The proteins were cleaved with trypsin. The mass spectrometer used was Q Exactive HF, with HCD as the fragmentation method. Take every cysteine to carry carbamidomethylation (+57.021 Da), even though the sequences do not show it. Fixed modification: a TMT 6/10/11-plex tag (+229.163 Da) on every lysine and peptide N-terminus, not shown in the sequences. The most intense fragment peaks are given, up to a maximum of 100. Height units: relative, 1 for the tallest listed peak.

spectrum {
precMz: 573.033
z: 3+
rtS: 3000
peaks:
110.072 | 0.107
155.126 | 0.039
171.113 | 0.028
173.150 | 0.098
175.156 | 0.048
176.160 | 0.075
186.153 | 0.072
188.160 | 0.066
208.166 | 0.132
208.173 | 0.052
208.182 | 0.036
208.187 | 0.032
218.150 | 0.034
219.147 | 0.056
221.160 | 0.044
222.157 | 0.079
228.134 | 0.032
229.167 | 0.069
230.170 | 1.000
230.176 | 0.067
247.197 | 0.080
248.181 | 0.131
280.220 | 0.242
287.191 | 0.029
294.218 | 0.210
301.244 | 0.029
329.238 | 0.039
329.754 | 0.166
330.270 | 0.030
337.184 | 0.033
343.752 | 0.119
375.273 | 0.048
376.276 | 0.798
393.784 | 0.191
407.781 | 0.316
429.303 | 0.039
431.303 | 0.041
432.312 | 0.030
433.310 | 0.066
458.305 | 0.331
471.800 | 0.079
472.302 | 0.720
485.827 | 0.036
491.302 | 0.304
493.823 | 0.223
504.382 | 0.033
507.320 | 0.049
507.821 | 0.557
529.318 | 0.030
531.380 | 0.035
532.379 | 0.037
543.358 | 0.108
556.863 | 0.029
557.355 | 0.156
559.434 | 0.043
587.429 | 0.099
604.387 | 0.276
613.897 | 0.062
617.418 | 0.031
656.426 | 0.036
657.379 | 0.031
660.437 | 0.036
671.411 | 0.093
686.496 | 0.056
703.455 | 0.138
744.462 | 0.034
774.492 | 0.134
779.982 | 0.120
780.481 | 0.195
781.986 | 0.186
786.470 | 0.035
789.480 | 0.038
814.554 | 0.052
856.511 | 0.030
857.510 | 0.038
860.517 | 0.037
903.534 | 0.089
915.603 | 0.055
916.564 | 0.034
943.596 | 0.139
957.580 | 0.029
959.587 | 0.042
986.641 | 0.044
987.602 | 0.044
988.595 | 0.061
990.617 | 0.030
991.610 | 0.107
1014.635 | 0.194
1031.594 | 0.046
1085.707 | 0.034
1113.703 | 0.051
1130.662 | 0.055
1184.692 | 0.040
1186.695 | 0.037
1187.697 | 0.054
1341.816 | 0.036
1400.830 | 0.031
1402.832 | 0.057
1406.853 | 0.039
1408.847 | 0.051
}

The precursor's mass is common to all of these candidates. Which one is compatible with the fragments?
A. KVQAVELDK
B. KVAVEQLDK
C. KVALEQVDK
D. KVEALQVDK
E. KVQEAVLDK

KVQEAVLDK, candidate E. Count the b and y ions that match: 17 for A, 14 for B, 11 for C, 11 for D and 23 for E.

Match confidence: 0.99
Assignments:
m/z 376.276: y1
m/z 491.302: y2
m/z 604.387: y3
m/z 703.455: y4
m/z 774.492: y5
m/z 903.534: y6
m/z 1031.594: y7
m/z 1130.662: y8
m/z 587.429: b1
m/z 294.218: b1^2
m/z 686.496: b2
m/z 343.752: b2^2
m/z 814.554: b3
m/z 407.781: b3^2
m/z 943.596: b4
m/z 472.302: b4^2
m/z 1014.635: b5
m/z 507.821: b5^2
m/z 1113.703: b6
m/z 557.355: b6^2
m/z 613.897: b7^2
m/z 1341.816: b8
m/z 671.411: b8^2
m/z 559.434: a1
m/z 915.603: a4
m/z 986.641: a5
m/z 1085.707: a6
m/z 171.113: int(AV)
m/z 228.134: int(VQ)
m/z 230.170: whole tag